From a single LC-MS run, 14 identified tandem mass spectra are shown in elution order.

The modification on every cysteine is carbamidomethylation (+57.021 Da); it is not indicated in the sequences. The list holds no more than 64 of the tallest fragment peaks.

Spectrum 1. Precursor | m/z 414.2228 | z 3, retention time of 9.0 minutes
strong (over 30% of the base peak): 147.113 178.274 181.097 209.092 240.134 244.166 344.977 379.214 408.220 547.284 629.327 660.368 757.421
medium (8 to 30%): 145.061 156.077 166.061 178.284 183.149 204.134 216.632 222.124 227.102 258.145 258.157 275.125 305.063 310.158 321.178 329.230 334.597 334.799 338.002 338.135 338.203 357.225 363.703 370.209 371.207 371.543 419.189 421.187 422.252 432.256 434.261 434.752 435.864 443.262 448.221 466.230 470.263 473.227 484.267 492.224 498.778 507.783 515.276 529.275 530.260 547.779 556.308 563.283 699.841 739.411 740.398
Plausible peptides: {"EPEKPIDREK": "secure, 99%"}
Modified residues: none; Formula: C53H89N15O19
Matched peaks: 757.421 -> y6 | 408.220 -> precursor-H2O^3 | 547.284 -> y4 | 379.214 -> y6^2 | 209.092 -> b2-H2O | 660.368 -> y5 | 147.113 -> y1 | 547.779 -> b9^2 | 443.262 -> y7^2 | 498.778 -> y8-H2O^2 | 563.283 -> b5-H2O | 432.256 -> y3 | 530.260 -> y4-NH3 | 507.783 -> y8^2 | 216.632 -> y3^2 | 740.398 -> y6-NH3 | 371.543 -> y9^3 13C | 434.261 -> y7-H2O^2 | 227.102 -> b2 | 370.209 -> y6-H2O^2 | 371.207 -> y9^3 | 338.135 -> b3-H2O | 258.145 -> y2-H2O | 739.411 -> y6-H2O | 466.230 -> b4-H2O | 556.308 -> y9^2 | 434.752 -> y7-NH3^2 | 529.275 -> y4-H2O

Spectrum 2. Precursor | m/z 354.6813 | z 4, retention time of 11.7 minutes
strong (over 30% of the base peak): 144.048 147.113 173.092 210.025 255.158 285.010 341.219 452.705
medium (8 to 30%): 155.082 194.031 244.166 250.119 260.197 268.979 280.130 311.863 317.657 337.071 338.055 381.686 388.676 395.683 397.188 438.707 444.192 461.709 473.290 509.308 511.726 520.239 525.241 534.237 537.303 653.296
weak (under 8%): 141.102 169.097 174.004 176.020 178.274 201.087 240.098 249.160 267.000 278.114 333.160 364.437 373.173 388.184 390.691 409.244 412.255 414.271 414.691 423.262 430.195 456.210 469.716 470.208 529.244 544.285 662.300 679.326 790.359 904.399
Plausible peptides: {"AEQERQHNYLK": "probable, 90%"}
Modified residues: none; Formula: C60H94N20O20
Matched peaks: 173.092 -> a2 | 147.113 -> y1 | 260.197 -> y2 | 537.303 -> y4 | 423.262 -> y3 | 201.087 -> b2 | 544.285 -> y8^2

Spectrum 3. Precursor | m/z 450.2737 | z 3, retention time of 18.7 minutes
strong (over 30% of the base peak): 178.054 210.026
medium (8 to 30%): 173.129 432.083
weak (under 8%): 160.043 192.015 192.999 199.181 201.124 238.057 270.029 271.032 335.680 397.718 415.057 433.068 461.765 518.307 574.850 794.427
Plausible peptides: {"SLLLKPHQREK": "probable, 90%"}
Modified residues: none; Formula: C60H105N19O16; Species: Homo sapiens
Matched peaks: 173.129 -> a2 | 794.427 -> y6 | 574.850 -> y9^2 | 518.307 -> y8^2 | 397.718 -> y6^2 | 201.124 -> b2 | 461.765 -> y7^2

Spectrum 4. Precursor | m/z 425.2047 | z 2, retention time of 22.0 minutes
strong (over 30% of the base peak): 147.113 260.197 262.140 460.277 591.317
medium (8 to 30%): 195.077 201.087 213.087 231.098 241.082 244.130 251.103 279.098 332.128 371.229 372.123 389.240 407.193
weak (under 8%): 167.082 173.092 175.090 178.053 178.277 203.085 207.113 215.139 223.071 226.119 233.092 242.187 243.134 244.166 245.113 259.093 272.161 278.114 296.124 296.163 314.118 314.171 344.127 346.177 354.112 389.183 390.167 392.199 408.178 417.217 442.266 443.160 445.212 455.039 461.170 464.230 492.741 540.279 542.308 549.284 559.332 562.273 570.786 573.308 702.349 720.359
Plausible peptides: {"EEMAELK": "secure, 99%"}
Modified residues: none; Formula: C35H60N8O14S
Matched peaks: 147.113 -> y1 | 460.277 -> y4 | 591.317 -> y5 | 260.197 -> y2 | 371.229 -> y3-H2O | 372.123 -> b3-H2O | 332.128 -> int(EMA) | 241.082 -> b2-H2O | 389.240 -> y3 | 231.098 -> a2 | 201.087 -> int(AE) | 203.085 -> int(MA) | 443.160 -> b4-H2O | 259.093 -> b2 | 702.349 -> y6-H2O | 296.163 -> y5^2 | 242.187 -> y2-H2O | 720.359 -> y6 | 175.090 -> int(MA-CO) | 445.212 -> int(MAEL) | 314.171 -> int(AEL) | 442.266 -> y4-H2O | 215.139 -> int(EL-CO) | 173.092 -> int(AE-CO) | 314.118 -> int(EMA-H2O) | 243.134 -> int(EL) | 461.170 -> b4 | 573.308 -> y5-H2O

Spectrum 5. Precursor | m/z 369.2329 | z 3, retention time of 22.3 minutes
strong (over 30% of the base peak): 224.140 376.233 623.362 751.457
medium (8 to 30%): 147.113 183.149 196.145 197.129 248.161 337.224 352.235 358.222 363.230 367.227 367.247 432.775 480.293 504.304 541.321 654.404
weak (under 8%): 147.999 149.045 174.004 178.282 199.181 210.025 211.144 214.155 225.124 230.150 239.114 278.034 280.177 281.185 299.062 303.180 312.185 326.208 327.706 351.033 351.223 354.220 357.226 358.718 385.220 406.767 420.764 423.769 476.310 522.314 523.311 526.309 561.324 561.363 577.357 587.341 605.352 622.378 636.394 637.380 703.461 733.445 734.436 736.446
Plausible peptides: {"QLIPIRHTK": "secure, 99%"}
Modified residues: none; Formula: C50H88N16O12; Species: Homo sapiens
Matched peaks: 376.233 -> y6^2 | 751.457 -> y6 | 224.140 -> b2-H2O | 367.227 -> y6-H2O^2 | 337.224 -> b3-H2O | 654.404 -> y5 | 363.230 -> precursor-H2O^3 | 504.304 -> int(PIRH) | 541.321 -> y4 | 147.113 -> y1 | 248.161 -> y2 | 183.149 -> int(IP-CO) | 367.247 -> int(PIR) | 432.775 -> y7^2 | 352.235 -> b6-H2O^2 | 480.293 -> b8^2 | 605.352 -> int(PIRHT) | 214.155 -> a2 | 420.764 -> b7-H2O^2 | 636.394 -> y5-H2O | 230.150 -> y2-H2O | 523.311 -> y4-H2O | 385.220 -> y3 | 225.124 -> b2-NH3 | 703.461 -> b6-H2O | 733.445 -> y6-H2O | 734.436 -> y6-NH3 | 211.144 -> int(IP) | 327.706 -> y5^2 | 423.769 -> y7-H2O^2 | 637.380 -> y5-NH3 | 239.114 -> int(HT)

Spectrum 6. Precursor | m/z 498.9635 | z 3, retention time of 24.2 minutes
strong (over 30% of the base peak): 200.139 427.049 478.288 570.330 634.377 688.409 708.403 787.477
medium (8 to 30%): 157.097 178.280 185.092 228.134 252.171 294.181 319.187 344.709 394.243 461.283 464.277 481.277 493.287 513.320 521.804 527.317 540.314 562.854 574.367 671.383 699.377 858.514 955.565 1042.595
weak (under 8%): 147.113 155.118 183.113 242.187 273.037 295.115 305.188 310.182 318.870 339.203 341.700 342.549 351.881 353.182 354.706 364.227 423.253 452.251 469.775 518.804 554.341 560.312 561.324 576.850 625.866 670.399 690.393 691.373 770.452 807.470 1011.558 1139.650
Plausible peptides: {"NLKPSPAVNLRTGK": "secure, 99%"}
Modified residues: none; Formula: C65H115N21O19; Species: Homo sapiens
Matched peaks: 570.330 -> y11^2 | 688.409 -> y6 | 478.288 -> y9^2 | 200.139 -> a2 | 708.403 -> b7 | 634.377 -> y12^2 | 787.477 -> y7 | 955.565 -> y9 | 574.367 -> y5 | 540.314 -> b5 | 521.804 -> y10^2 | 228.134 -> b2 | 858.514 -> y8 | 671.383 -> y6-NH3 | 394.243 -> y7^2 | 493.287 -> precursor-NH3^3 | 461.283 -> y4 | 185.092 -> int(PS) | 319.187 -> b6^2 | 1042.595 -> y10 | 157.097 -> int(PS-CO) | 344.709 -> y6^2 | 339.203 -> b3-NH3 | 147.113 -> y1 | 807.470 -> b8 | 242.187 -> int(LK) | 423.253 -> y12^3 | 310.182 -> b6-H2O^2 | 354.706 -> b7^2 | 561.324 -> y11-H2O^2 | 1139.650 -> y11 | 770.452 -> y7-NH3 | 353.182 -> int(PSPA) | 690.393 -> b7-H2O | 625.866 -> y12-NH3^2 | 670.399 -> y6-H2O | 452.251 -> b9-H2O^2 | 691.373 -> b7-NH3 | 469.775 -> y9-NH3^2

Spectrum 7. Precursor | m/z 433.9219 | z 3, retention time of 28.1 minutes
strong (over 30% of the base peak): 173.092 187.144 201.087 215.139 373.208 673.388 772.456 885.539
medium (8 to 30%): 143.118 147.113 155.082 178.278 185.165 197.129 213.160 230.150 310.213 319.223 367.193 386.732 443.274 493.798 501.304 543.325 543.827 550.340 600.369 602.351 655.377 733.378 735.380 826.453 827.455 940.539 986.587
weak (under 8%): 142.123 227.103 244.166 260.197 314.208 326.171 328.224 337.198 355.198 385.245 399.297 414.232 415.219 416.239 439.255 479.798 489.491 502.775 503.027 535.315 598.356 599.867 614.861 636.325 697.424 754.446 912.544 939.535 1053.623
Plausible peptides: {"AEITLVATKPEK": "secure, 99%"}
Modified residues: none; Formula: C58H102N14O19; Species: Homo sapiens
Matched peaks: 673.388 -> y6 | 772.456 -> y7 | 173.092 -> a2 | 187.144 -> int(IT-CO) | 215.139 -> int(IT) | 373.208 -> y3 | 201.087 -> b2 | 885.539 -> y8 | 185.165 -> int(LV-CO) | 310.213 -> int(ITL-H2O) | 986.587 -> y9 | 602.351 -> y5 | 493.798 -> y9^2 | 197.129 -> int(IT-H2O) | 386.732 -> y7^2 | 147.113 -> y1 | 501.304 -> y4 | 443.274 -> y8^2 | 230.150 -> int(TK) | 550.340 -> y10^2 | 213.160 -> int(LV) | 655.377 -> y6-H2O | 385.245 -> int(TLVA) | 314.208 -> int(TLV) | 355.198 -> y3-H2O | 754.446 -> y7-H2O | 227.103 -> int(PE) | 337.198 -> y6^2 | 328.224 -> int(ITL) | 614.861 -> y11^2 | 415.219 -> b4

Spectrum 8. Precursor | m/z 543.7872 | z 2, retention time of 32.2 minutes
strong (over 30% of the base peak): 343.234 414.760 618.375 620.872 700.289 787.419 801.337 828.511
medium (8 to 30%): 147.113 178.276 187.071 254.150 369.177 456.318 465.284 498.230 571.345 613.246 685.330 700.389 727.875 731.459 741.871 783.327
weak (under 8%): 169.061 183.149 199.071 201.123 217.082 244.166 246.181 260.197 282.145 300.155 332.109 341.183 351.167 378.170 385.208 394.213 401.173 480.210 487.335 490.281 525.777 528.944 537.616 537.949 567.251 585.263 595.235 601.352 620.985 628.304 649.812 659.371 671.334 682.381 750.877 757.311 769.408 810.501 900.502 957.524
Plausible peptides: {"EGISEDLPVK": "secure, 99%"}
Modified residues: none; Formula: C47H79N11O18; Species: Homo sapiens
Matched peaks: 787.419 -> y7 | 343.234 -> y3 | 571.345 -> y5 | 700.389 -> y6 | 147.113 -> y1 | 456.318 -> y4 | 369.177 -> b4-H2O | 187.071 -> b2 | 613.246 -> b6-H2O | 900.502 -> y8 | 332.109 -> int(SED) | 769.408 -> y7-H2O | 169.061 -> b2-H2O | 957.524 -> y9 | 394.213 -> y7^2 | 282.145 -> b3-H2O | 385.208 -> y7-H2O^2 | 246.181 -> y2 | 300.155 -> b3 | 682.381 -> y6-H2O

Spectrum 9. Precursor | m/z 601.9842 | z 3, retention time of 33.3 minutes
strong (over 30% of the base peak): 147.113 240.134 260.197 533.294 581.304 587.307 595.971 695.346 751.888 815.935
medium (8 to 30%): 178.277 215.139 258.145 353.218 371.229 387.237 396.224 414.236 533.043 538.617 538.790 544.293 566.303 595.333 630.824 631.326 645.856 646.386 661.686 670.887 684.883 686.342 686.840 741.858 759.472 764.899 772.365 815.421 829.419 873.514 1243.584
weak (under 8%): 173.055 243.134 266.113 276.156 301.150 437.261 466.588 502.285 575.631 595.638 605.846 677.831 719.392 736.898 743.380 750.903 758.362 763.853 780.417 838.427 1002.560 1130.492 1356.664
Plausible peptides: {"[Acetyl]-SGVRAVRISIESACEK": "probable, 90%"}
Modified residues: acetylation on the N-terminus; Formula: C74H130N24O26S
Matched peaks: 147.113 -> y1 | 829.419 -> b15^2 | 684.883 -> b13^2 | 764.899 -> b14^2 | 258.145 -> a3 | 605.846 -> b11^2 | 750.903 -> y13-H2O^2 | 276.156 -> y2

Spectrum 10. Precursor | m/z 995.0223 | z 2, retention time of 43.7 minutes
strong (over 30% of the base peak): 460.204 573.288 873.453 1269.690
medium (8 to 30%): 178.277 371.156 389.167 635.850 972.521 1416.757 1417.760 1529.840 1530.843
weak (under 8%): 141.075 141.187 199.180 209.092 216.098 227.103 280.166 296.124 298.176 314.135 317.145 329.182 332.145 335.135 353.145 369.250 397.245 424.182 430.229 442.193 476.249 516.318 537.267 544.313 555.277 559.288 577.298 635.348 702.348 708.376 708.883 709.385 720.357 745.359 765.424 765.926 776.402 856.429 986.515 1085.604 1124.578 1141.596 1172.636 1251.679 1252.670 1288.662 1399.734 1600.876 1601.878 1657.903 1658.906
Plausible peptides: {"[Acetyl]-TTSGALFPSLVPGSRGASNK": "secure, 99%"}
Modified residues: acetylation on the N-terminus; Formula: C86H141N25O29; Species: Homo sapiens
Matched peaks: 1269.690 -> y13 | 460.204 -> b5 | 873.453 -> y9 | 573.288 -> b6 | 389.167 -> b4 | 1417.760 -> y14 13C | 1416.757 -> y14 | 371.156 -> b4-H2O | 972.521 -> y10 | 1530.843 -> y15 13C | 1529.840 -> y15 | 635.850 -> y13^2 13C | 720.357 -> b7 | 709.385 -> y14^2 13C | 635.348 -> y13^2 | 1172.636 -> y12 | 555.277 -> b6-H2O | 442.193 -> b5-H2O | 397.245 -> int(PSLV) | 708.883 -> y14^2 | 856.429 -> y9-NH3 | 314.135 -> b3-H2O | 298.176 -> int(PSL) | 227.103 -> b2-H2O | 1085.604 -> y11 | 1251.679 -> y13-H2O | 986.515 -> precursor-NH3^2 | 476.249 -> y5 | 1658.906 -> y17 13C | 1601.878 -> y16 13C | 702.348 -> b7-H2O | 329.182 -> int(SGAL) | 765.926 -> y15^2 13C | 280.166 -> int(PSL-H2O) | 332.145 -> b3 | 776.402 -> y8 | 317.145 -> int(TSGA) | 1657.903 -> y17 | 1600.876 -> y16 | 765.424 -> y15^2 | 216.098 -> int(SGA) | 1399.734 -> y14-NH3

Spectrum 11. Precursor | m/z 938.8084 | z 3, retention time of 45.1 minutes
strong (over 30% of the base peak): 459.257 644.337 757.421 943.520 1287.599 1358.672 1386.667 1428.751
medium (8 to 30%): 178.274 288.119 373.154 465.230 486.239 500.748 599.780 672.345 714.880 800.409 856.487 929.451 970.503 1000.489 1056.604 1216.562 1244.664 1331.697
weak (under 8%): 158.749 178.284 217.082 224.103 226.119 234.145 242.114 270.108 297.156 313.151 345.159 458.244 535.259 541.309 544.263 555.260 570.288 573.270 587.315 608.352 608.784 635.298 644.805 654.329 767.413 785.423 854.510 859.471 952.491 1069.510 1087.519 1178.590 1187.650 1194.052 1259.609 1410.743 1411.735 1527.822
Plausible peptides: {"IRAEAMQEASEAVPSGMLSVLGQPQSK": "secure, 99%"}
Modified residues: none; Formula: C118H200N34O41S2; Species: Homo sapiens
Matched peaks: 1428.751 -> y14 | 1386.667 -> b13 | 459.257 -> y4 | 1287.599 -> b12 | 644.337 -> y6 | 943.520 -> y9 | 1358.672 -> a13 | 757.421 -> y7 | 1000.489 -> b9 | 714.880 -> y14^2 | 672.345 -> b6 | 1056.604 -> y10 | 929.451 -> b8 | 465.230 -> b8^2 | 486.239 -> int(PSGML) | 500.748 -> b9^2 | 599.780 -> b11-H2O^2 | 1216.562 -> b11 | 800.409 -> b7 | 856.487 -> y8 | 373.154 -> int(PSGM) | 1331.697 -> y13 | 1244.664 -> y12 | 288.119 -> int(EAS) | 608.784 -> b11^2 | 242.114 -> int(PSG) | 234.145 -> y2 | 1069.510 -> b10-H2O | 535.259 -> b10-H2O^2 | 1411.735 -> y14-NH3 | 226.119 -> int(QP) | 1087.519 -> b10 | 573.270 -> int(PSGMLS) | 635.298 -> b12-H2O^2 | 217.082 -> int(SE) | 570.288 -> y5-NH3 | 1178.590 -> b23^2 | 1410.743 -> y14-H2O | 1259.609 -> a12 | 270.108 -> int(EAS-H2O) | 541.309 -> b5 | 313.151 -> int(PQS) | 587.315 -> y5 | 544.263 -> b10^2 | 1527.822 -> y15 | 1187.650 -> y11 | 224.103 -> int(PSG-H2O)

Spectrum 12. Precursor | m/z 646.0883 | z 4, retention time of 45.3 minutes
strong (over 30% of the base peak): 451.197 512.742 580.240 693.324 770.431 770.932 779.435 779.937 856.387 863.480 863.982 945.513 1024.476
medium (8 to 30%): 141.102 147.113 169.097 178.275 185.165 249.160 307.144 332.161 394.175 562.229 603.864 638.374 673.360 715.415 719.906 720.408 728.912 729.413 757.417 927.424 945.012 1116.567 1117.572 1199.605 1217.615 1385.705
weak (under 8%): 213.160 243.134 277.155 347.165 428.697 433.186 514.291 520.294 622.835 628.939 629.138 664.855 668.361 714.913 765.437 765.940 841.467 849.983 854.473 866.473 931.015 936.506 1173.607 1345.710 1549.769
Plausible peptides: {"LVKPDDIGRLVSYTPAYLEGSCK": "secure, 99%"}
Modified residues: only the fixed ones; Formula: C115H185N29O36S; Species: Homo sapiens
Matched peaks: 580.240 -> y5 | 693.324 -> y6 | 451.197 -> y4 | 779.937 -> b14^2 13C | 863.982 -> b16^2 13C | 856.387 -> y7 | 779.435 -> b14^2 | 863.480 -> b16^2 | 512.742 -> y9^2 | 1024.476 -> y9 | 770.932 -> b14-H2O^2 13C | 945.513 -> b17^2 13C | 770.431 -> b14-H2O^2 | 729.413 -> b13^2 13C | 728.912 -> b13^2 | 927.424 -> y8 | 562.229 -> y5-H2O | 169.097 -> int(PA) | 185.165 -> a2 | 307.144 -> y2 | 945.012 -> b17^2 | 249.160 -> int(YL-CO) | 141.102 -> int(PA-CO) | 720.408 -> b13-H2O^2 13C | 394.175 -> y3 | 332.161 -> int(PAY) | 719.906 -> b13-H2O^2 | 147.113 -> y1 | 638.374 -> b12-H2O^2 | 603.864 -> b11^2 | 213.160 -> b2 | 433.186 -> y4-H2O | 668.361 -> b6 | 243.134 -> int(LE) | 277.155 -> int(YL) | 347.165 -> y6^2 | 428.697 -> y7^2 | 854.473 -> b16-H2O^2 | 936.506 -> b17-NH3^2

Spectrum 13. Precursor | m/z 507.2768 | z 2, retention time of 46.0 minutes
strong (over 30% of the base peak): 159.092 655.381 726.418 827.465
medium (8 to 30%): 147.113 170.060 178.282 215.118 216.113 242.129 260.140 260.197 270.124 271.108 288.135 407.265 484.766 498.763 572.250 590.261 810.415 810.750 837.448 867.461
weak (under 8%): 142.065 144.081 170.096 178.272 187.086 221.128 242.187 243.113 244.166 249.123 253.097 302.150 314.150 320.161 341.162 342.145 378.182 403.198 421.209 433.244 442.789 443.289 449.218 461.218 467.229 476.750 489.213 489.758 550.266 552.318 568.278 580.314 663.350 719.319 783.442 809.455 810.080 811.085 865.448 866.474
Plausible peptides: {"WTAFTFLK": "secure, 99%"}
Modified residues: none; Formula: C52H72N10O11; Species: Homo sapiens
Matched peaks: 726.418 -> y6 | 159.092 -> imm W | 827.465 -> y7 | 655.381 -> y5 | 498.763 -> precursor-NH3^2 | 407.265 -> y3 | 260.197 -> y2 | 147.113 -> y1 | 260.140 -> a2 | 288.135 -> b2 | 270.124 -> b2-H2O | 320.161 -> int(TAF) | 809.455 -> y7-H2O | 302.150 -> int(TAF-H2O) | 249.123 -> int(FT) | 341.162 -> b3-H2O | 467.229 -> int(AFTF) | 421.209 -> int(TAFT) | 242.187 -> y2-H2O | 221.128 -> int(FT-CO)

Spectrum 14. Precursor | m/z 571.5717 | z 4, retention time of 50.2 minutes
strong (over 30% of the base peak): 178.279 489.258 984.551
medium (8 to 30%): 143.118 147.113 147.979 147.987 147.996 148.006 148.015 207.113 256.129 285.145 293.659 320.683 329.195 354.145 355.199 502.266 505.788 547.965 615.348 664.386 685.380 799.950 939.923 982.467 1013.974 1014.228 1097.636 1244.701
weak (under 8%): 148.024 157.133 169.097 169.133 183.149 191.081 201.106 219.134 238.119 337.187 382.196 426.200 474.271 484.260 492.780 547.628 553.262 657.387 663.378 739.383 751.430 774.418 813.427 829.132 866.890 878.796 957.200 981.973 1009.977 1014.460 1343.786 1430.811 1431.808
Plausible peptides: {"FRANPVPASVFLPLYHDLVK": "secure, 99%"}
Modified residues: none; Formula: C110H167N27O26; Species: Homo sapiens
Matched peaks: 489.258 -> b4 | 984.551 -> y8 | 293.659 -> b5^2 | 1244.701 -> y10 | 799.950 -> y14^2 | 685.380 -> b6 | 1097.636 -> y9 | 502.266 -> int(PASVF) | 285.145 -> b5-NH3^2 | 615.348 -> int(PASVFL) | 147.113 -> y1 | 355.199 -> int(VPAS) | 256.129 -> int(PAS) | 1431.808 -> y12 13C | 774.418 -> y6 | 238.119 -> int(PAS-H2O) | 1343.786 -> y11 | 492.780 -> y8^2 | 484.260 -> y8-NH3^2 | 739.383 -> int(PLYHDL) | 663.378 -> y11-H2O^2 | 1430.811 -> y12 | 657.387 -> a6 | 751.430 -> y13^2

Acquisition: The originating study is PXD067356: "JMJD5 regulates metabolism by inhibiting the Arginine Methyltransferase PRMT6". The study covers Homo sapiens and Mus musculus. Recorded for this sample: genotype: JMJD5 wild type. Enzyme: trypsin. Mass spectrometer Orbitrap Fusion Lumos, fragmentation HCD.